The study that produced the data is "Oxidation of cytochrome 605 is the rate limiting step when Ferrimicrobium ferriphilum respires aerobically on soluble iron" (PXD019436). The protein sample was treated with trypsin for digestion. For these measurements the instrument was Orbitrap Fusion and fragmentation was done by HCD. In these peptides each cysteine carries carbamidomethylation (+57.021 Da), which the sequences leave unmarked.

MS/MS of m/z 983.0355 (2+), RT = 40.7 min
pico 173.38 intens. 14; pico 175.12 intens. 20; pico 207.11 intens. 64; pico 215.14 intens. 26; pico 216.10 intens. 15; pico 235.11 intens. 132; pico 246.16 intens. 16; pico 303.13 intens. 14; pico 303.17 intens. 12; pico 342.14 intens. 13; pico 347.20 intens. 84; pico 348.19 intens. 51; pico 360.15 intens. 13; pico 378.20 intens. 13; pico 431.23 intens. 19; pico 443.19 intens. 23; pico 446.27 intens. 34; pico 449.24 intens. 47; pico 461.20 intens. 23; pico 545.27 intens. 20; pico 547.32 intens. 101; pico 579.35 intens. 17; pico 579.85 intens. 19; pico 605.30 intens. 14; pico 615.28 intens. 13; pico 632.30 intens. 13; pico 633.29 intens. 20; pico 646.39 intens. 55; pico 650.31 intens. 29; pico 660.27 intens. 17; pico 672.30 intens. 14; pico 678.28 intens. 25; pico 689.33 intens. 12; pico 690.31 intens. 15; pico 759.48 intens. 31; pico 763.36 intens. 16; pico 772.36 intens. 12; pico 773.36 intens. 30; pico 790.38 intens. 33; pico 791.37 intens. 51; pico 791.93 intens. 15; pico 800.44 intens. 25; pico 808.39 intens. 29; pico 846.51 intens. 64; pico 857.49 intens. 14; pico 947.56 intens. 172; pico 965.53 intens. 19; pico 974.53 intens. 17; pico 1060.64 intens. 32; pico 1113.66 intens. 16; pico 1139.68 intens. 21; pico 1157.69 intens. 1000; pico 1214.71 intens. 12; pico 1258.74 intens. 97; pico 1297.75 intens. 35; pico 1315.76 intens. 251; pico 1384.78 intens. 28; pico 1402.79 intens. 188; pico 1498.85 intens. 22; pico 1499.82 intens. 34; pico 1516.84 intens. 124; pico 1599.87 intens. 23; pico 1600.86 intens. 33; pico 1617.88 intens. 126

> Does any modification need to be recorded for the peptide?
None.

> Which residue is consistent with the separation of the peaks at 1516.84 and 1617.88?
The match is threonine (T): gap 101.04, residue mass 101.05.

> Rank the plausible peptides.
AYITNSGTPITSLVTVTAR (99%)

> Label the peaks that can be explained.
175.12,y1
246.16,y2
347.20,y3
446.27,y4
547.32,y5
646.39,y6
759.48,y7
846.51,y8
947.56,y9
1060.64,y10
1157.69,y11
579.35,y11++
1258.74,y12
1315.76,y13
1402.79,y14
1516.84,y15
1617.88,y16
235.11,b2
348.19,b3
449.24,b4
650.31,b6
808.39,b8
1139.68,y11-H2O
1297.75,y13-H2O
1384.78,y14-H2O
1499.82,y15-NH3
1599.87,y16-H2O
800.44,y16-H2O++
431.23,b4-H2O
545.27,b5-H2O
632.30,b6-H2O
633.29,b6-NH3
689.33,b7-H2O
690.31,b7-NH3
790.38,b8-H2O
791.37,b8-NH3
1600.86,b16-H2O
207.11,a2
974.53,precursor-NH3++
215.14,IT internal
216.10,TN internal
303.13,TNS internal
360.15,TNSG internal
378.20,YIT internal
579.85,y11++ iso1

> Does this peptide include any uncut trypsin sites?
The peptide contains none.

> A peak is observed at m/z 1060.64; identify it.
The ion y10 gives the peak at m/z 1060.64; it corresponds to the last 10 residues (ITSLVTVTAR), charge 1+.

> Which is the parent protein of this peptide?
Acyl-CoA dehydrogenase (mmgC1, A0A0D8FYY9), residues 155 to 173.

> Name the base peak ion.
Peak at m/z 1157.69, assigned y11: the last 11 residues (PITSLVTVTAR), charge 1+.